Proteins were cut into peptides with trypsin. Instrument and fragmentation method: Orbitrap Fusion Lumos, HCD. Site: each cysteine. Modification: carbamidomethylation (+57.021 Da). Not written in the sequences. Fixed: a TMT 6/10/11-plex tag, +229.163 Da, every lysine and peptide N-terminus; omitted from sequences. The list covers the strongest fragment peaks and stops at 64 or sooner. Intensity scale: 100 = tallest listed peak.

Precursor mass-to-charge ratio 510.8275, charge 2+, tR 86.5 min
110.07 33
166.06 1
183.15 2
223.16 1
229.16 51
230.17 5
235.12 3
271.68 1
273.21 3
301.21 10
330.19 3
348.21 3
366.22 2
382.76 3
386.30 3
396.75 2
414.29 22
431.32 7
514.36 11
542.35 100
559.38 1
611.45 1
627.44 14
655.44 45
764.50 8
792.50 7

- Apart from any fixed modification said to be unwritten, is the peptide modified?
  No reportable modification.

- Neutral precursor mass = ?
  Evaluating 2 × (m/z − 1.00728) gives 1019.640 Da.

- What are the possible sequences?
  ALQIHPL (0.95)

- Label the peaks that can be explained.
  y2 (229.16); y3 (366.22); b1 (301.21); b2 (414.29); b3 (542.35); b4 (655.44); b5 (792.50); b5++ (396.75); y3-H2O (348.21); a1 (273.21); a2 (386.30); a3 (514.36); a4 (627.44); a5 (764.50); internal HP (235.12); imm. H (110.07); tag ion (230.17)

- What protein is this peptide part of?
  DNA-directed RNA polymerase subunit beta' (rpoC, Q250N9), residues 441 to 447.